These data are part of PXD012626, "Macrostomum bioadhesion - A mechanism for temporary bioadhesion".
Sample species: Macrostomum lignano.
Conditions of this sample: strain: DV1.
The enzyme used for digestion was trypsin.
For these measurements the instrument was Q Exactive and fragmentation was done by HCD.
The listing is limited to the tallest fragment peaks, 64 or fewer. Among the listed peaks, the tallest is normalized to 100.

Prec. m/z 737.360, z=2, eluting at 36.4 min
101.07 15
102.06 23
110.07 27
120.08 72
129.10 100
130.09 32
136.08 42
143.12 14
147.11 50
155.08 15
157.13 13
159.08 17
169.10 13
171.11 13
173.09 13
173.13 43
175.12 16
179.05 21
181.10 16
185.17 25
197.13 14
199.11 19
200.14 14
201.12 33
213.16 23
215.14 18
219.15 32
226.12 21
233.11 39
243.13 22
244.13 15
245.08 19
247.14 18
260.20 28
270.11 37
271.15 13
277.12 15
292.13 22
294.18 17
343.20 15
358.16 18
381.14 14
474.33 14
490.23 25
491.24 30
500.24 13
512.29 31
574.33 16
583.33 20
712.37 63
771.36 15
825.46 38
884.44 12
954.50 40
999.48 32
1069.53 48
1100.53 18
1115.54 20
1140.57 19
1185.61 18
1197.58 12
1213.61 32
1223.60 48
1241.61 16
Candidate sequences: {"NRLQAELEDATVD": "99%"}
Elemental formula: C60H100N18O25; Monoisotopic mass: 1472.7107 Da; Measured neutral mass: 1472.705 Da; Order not fixed by the main ion series: N1-R2, L3-Q4, V12-D13
Fragment annotation: Imm-Q 101.07, Imm-E 102.06, y2 233.11, b2 271.15, internal-LED 358.16, b4 512.29, b5 583.33, b6 712.37, b7 825.46, b8 954.50, b9 1069.53, b10 1140.57, b11-18 1223.60, b11 1241.61